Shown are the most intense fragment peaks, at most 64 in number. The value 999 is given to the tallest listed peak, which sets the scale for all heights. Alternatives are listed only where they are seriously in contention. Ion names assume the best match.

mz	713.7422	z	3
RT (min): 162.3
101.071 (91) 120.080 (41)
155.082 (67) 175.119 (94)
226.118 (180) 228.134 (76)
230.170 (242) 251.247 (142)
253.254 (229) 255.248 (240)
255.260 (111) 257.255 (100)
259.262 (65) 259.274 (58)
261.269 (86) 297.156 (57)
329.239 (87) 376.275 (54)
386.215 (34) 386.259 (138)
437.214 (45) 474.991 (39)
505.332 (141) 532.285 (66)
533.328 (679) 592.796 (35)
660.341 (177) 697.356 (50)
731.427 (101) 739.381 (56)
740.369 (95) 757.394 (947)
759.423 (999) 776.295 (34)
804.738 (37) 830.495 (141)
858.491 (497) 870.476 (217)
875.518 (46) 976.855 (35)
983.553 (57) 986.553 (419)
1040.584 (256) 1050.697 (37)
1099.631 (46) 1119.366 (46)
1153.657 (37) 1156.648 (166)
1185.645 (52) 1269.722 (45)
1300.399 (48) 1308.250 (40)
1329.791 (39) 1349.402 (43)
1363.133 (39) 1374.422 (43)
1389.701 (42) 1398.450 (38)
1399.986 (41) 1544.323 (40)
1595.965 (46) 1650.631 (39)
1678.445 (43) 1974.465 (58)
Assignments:
mz,ion
101.071,immonium Q
120.080,immonium F
155.082,internal PG
175.119,y1
226.118,internal PGA
228.134,internal VQ
230.170,whole tag
297.156,internal PGAA
329.239,b1
386.215,y3-18
386.259,b2
505.332,a3
532.285,y5
533.328,b3
660.341,y7
731.427,a5
739.381,y8-18
740.369,y8-17
757.394,y8
759.423,b5
830.495,a6
858.491,b6
870.476,y9
983.553,y10
986.553,b7
1040.584,y11
1099.631,b8
1153.657,y12
1156.648,b9
Best candidate: [TMT6plex]-VGFPEVQIGLLPGAAGTQR
Confidence: 0.99
Elemental formula: C94[13C]4H160N25[15N]O27 | Monoisotopic mass: 2138.2051 Da | Error: -0.1 ppm | Intensity explained: 74% | Backbone bonds with an ion: 13 of 18 | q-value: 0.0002 | From protein: Peroxisomal bifunctional enzyme (MGAL_10B016883, A0A8B6C3S0) | Location: 118-136 | Order not shown by the fragments: P4-E5, G13-A14, A15-Q18

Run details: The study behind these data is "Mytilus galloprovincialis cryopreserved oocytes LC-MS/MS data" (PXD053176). Sample: Mytilus galloprovincialis. Experimental condition: material: oocytes; multiplexed conditions: seawater control, DMSO 1.5 M, ethylene glycol 1.5 M, each cryoprotectant with flash freezing or monitored slow freezing; fraction: 7. The digest was prepared with trypsin. Instrument: LTQ Orbitrap Elite.